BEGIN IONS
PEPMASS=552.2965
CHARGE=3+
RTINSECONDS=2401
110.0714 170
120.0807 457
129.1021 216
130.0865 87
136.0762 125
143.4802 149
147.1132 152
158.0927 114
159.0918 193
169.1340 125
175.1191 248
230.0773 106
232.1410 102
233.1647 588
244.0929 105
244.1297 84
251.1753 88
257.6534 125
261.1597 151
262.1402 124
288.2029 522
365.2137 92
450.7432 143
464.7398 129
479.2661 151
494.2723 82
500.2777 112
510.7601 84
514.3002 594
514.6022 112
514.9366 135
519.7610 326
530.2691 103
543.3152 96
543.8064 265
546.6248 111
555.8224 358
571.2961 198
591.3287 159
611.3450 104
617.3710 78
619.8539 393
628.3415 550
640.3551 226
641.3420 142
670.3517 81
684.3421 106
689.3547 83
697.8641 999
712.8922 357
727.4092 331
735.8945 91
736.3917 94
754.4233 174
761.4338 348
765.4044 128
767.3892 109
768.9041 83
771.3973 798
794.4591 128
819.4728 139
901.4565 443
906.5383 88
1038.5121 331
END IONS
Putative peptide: LFDKIHC(pam)VNPEIR (0.90)
Calculated monoisotopic mass: 1653.8661 Da
Precursor mass error: +1.0 ppm
Intensity explained: 61%
Backbone bonds with an ion: 10 of 12
Organism: Caenorhabditis elegans
Assignments: 110.0714 is imm H, 120.0807 is imm F, 158.0927 is y1-NH3, 175.1191 is y1, 233.1647 is a2, 244.1297 is b4-NH3++, 257.6534 is y4++, 261.1597 is b2, 288.2029 is y2, 464.7398 is b7++, 494.2723 is internal-DKIH, 510.7601 is y8-H2O++, 514.3002 is y4, 514.6022 is y12+++, 514.9366 is y12+++ iso1, 519.7610 is y8++, 546.6248 is p-NH3+++, 571.2961 is b9++, 617.3710 is b5, 628.3415 is y5, 640.3551 is y10++, 684.3421 is b11++, 689.3547 is y11-NH3++, 697.8641 is y11++, 727.4092 is y6, 754.4233 is b6, 771.3973 is y12++, 901.4565 is y7, 1038.5121 is y8

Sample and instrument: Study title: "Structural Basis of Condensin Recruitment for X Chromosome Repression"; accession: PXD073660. Organism(s): Caenorhabditis elegans. Recorded for this sample: treatment: BS3 cross-linking; dose: 0.5 mM BS3; extract: in-gel trypsin digest of cross-linked bands. Enzyme: trypsin. What were the spectra measured on? Orbitrap Ascend.